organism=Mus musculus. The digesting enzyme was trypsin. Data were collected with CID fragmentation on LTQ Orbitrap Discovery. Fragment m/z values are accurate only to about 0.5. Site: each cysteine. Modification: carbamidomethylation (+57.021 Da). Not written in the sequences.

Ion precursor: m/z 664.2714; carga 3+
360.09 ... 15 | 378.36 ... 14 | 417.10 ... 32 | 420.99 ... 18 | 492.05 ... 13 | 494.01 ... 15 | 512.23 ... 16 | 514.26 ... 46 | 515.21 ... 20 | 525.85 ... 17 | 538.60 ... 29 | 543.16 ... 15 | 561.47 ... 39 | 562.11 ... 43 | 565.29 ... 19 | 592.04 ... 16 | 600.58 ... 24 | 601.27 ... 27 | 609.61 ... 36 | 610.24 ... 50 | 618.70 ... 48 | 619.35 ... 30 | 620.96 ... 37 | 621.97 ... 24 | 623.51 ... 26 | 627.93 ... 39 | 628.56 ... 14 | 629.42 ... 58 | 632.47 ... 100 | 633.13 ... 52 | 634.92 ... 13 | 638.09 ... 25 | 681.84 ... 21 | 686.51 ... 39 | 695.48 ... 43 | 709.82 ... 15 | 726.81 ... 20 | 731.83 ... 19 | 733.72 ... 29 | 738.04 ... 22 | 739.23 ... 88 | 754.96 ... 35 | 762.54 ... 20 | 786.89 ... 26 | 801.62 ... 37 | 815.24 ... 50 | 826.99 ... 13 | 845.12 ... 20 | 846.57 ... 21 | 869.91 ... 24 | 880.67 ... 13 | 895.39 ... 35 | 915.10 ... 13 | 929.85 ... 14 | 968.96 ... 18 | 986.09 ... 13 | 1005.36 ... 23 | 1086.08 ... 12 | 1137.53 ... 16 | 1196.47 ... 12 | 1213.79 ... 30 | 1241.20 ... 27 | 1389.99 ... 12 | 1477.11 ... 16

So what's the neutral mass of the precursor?
Applying (m/z − 1.00728) × 3 yields 1989.792 Da.

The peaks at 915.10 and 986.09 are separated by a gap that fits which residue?
The match is alanine (A): gap 70.99, residue mass 71.04.

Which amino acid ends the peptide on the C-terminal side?
Residue: arginine (R).

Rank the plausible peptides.
SNCYMVCAGESMSPGQGR, 0.99

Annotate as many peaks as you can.
y3 at 360.09, y4 at 417.10, y5 at 514.26, y5 iso1 at 515.21, y11++ at 538.60, y6 at 601.27, y12++ at 618.70, b5-H2O at 638.09, b12++ at 695.48, y14++ at 733.72, b13++ at 739.23, y15++ at 815.24, b16++ at 880.67, y16++ at 895.39, b7 at 915.10, b8 at 986.09, y10 at 1005.36

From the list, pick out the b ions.
b7, b8, b12, b13 and b16.